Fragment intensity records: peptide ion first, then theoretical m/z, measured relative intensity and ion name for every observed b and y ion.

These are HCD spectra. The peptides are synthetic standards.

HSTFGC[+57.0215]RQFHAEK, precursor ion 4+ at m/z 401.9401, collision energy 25
(147.11 41) y1
(225.10 26) b2
(242.63 12) y4²⁺
(276.16 12) y2
(326.15 25) b3
(347.19 58) y3
(378.18 6) y9³⁺
(420.19 50) b10³⁺
(423.69 6) b7²⁺
(427.20 15) y10³⁺
(443.87 14) b11³⁺
(460.89 17) y11³⁺
(484.25 16) y4
(486.88 68) b12³⁺
(487.72 40) b8²⁺
(489.90 28) y12³⁺
(530.24 7) b5
(538.26 19) y8²⁺
(561.25 60) b9²⁺
(566.77 95) y9²⁺
(629.78 16) b10²⁺
(631.32 6) y5
(640.30 100) y10²⁺
(690.83 11) y11²⁺

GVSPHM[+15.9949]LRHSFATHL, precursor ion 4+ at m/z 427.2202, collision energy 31
(132.10 33) y1
(157.10 51) b2
(244.13 13) b3
(269.16 30) y2
(370.21 11) y3
(406.71 7) y7²⁺
(441.25 10) y4
(455.90 100) y11³⁺
(488.25 52) y12³⁺
(517.26 46) y13³⁺
(541.30 15) y9²⁺
(588.31 7) y5
(614.82 24) y10²⁺
(633.31 6) b11²⁺
(675.35 7) y6
(683.35 32) y11²⁺

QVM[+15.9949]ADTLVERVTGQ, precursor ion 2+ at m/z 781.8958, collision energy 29
(147.08 33) y1
(204.10 31) y2
(228.13 38) b2
(305.15 23) y3
(375.17 25) b3
(404.21 4) y4
(446.21 5) b4
(560.32 34) y5
(561.23 5) b5
(580.29 4) b10²⁺
(629.83 3) b11²⁺
(662.28 3) b6
(668.33 5) y12²⁺
(680.35 2) b12²⁺
(689.36 81) y6
(708.86 6) b13²⁺
(717.87 3) y13²⁺
(775.37 4) b7
(788.43 100) y7
(874.43 3) b8
(901.51 66) y8
(1002.56 80) y9
(1117.58 67) y10
(1159.58 4) b10
(1188.62 85) y11
(1258.65 7) b11
(1335.66 65) y12
(1359.69 3) b12
(1416.72 2) b13
(1434.73 3) y13

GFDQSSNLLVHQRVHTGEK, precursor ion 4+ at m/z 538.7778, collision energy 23
(147.11 1) y1
(205.10 17) b2
(320.12 9) b3
(333.18 1) y3
(397.55 1) y10³⁺
(435.25 1) y11³⁺
(448.18 2) b4
(472.94 1) y12³⁺
(477.76 1) y8²⁺
(510.95 2) y13³⁺
(535.21 1) b5
(539.97 12) y14³⁺
(546.29 5) y9²⁺
(568.98 34) y15³⁺
(595.82 6) y10²⁺
(607.31 1) b16³⁺
(611.66 16) y16³⁺
(626.32 1) b17³⁺
(650.00 100) y17³⁺
(652.37 6) y11²⁺
(663.83 1) b12²⁺
(669.33 1) b18³⁺
(670.35 1) y6
(708.91 2) y12²⁺
(736.29 1) b7
(765.93 2) y13²⁺
(809.44 4) y14²⁺
(849.37 1) b8
(852.96 12) y15²⁺

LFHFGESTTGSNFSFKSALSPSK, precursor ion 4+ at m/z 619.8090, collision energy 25
(147.11 16) y1
(261.16 13) b2
(331.20 35) y3
(366.18 7) b6²⁺
(398.22 27) b3
(400.22 3) y11³⁺
(409.24 4) y8²⁺
(409.70 9) b7²⁺
(418.23 17) y4
(460.22 5) b8²⁺
(482.78 4) y9²⁺
(519.94 15) y15³⁺
(526.29 6) y10²⁺
(531.31 8) y5
(545.29 9) b4
(553.62 4) y16³⁺
(582.77 9) b11²⁺
(599.83 15) y11²⁺
(602.31 29) b5
(656.85 13) y12²⁺
(689.38 20) y7
(700.36 47) y13²⁺
(728.88 100) y14²⁺
(731.35 31) b6
(777.37 6) b22³⁺
(779.40 62) y15²⁺
(788.38 6) y22³⁺
(817.48 7) y8
(818.38 18) b7
(829.92 10) y16²⁺
(873.44 8) y17²⁺
(919.43 9) b8
(964.55 6) y9
(1051.58 6) y10

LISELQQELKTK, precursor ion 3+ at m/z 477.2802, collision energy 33
(147.11 13) y1
(227.18 28) b2
(245.17 1) y4²⁺
(248.16 33) y2
(314.21 3) b3
(373.72 1) y6²⁺
(376.26 24) y3
(437.75 8) y7²⁺
(443.25 6) b4
(489.34 23) y4
(494.30 41) y8²⁺
(556.33 2) b5
(558.82 11) y9²⁺
(602.33 100) y10²⁺
(618.38 23) y5
(658.87 16) y11²⁺
(684.39 1) b6
(746.44 38) y6
(874.50 28) y7
(941.49 1) b8
(987.58 25) y8
(1116.63 3) y9
(1203.66 3) y10

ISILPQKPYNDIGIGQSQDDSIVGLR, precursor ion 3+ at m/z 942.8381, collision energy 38
(175.12 47) y1
(201.12 47) b2
(288.20 7) y2
(314.21 30) b3
(345.22 40) y3
(444.29 31) y4
(557.38 13) y5
(644.41 100) y6
(759.44 56) y7
(874.46 33) y8
(1002.52 22) y9
(1089.55 52) y10
(1200.61 11) y22²⁺
(1217.61 10) y11
(1269.68 9) b11
(1274.63 52) y12
(1387.72 5) y13
(1444.74 27) y14
(1786.89 4) y17

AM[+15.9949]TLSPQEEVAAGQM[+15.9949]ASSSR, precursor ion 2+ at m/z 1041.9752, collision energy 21
(175.12 7) y1
(219.08 12) b2
(262.15 10) y2
(320.13 31) b3
(349.18 12) y3
(433.21 28) b4
(436.22 22) y4
(507.25 14) y5
(520.24 45) b5
(654.29 21) y6
(745.35 9) b7
(782.35 66) y7
(782.36 66) y15²⁺
(825.87 20) y16²⁺
(839.37 73) y8
(874.40 12) b8
(882.42 11) y17²⁺
(910.40 61) y9
(932.94 23) y18²⁺
(981.44 74) y10
(1003.44 13) b9
(1080.51 23) y11
(1102.51 32) b10
(1173.55 23) b11
(1209.55 20) y12
(1244.58 32) b12
(1338.60 15) y13
(1429.66 10) b14
(1563.71 100) y15
(1650.74 40) y16

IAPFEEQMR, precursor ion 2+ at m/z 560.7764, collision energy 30
(175.12 3) y1
(185.13 6) b2
(282.18 1) b3
(306.16 2) y2
(420.19 2) y6²⁺
(434.22 3) y3
(468.72 100) y7²⁺
(504.23 5) y8²⁺
(563.26 9) y4
(692.30 34) y5
(839.37 32) y6
(936.42 32) y7
(1007.46 2) y8

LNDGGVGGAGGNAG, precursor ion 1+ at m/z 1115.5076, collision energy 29
(228.13 4) b2
(261.12 6) y3
(318.14 4) y4
(343.16 6) b3
(375.16 9) y5
(400.18 5) b4
(446.20 11) y6
(457.20 15) b5
(503.22 30) y7
(556.27 11) b6
(560.24 100) y8
(613.29 7) b7
(659.31 18) y9
(670.32 12) b8
(716.33 14) y10
(741.35 20) b9
(773.35 16) y11
(798.37 10) b10
(855.40 10) b11
(888.38 9) y12
(969.44 17) b12
(1002.42 3) y13
(1040.48 32) b13

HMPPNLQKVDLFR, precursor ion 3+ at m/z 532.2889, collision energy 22
(175.12 4) y1
(269.11 35) b2
(322.19 1) y2
(345.67 4) b6²⁺
(389.23 2) y6²⁺
(435.27 2) y3
(509.81 1) y8²⁺
(523.28 8) b9²⁺
(550.30 5) y4
(577.26 5) b5
(615.35 3) y10²⁺
(649.37 8) y5
(663.88 100) y11²⁺
(729.40 13) y12²⁺
(777.46 4) y6
(818.40 5) b7

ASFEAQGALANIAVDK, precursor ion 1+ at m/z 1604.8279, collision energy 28
(361.21 8) y3
(432.25 19) y4
(435.19 9) b4
(545.33 11) y5
(634.28 11) b6
(659.37 71) y6
(691.30 13) b7
(730.41 70) y7
(762.34 49) b8
(843.49 40) y8
(875.43 43) b9
(914.53 16) y9
(946.46 53) b10
(971.55 56) y10
(1060.51 44) b11
(1099.61 19) y11
(1170.65 29) y12
(1173.59 100) b12
(1299.69 12) y13
(1343.70 20) b14
(1458.72 12) b15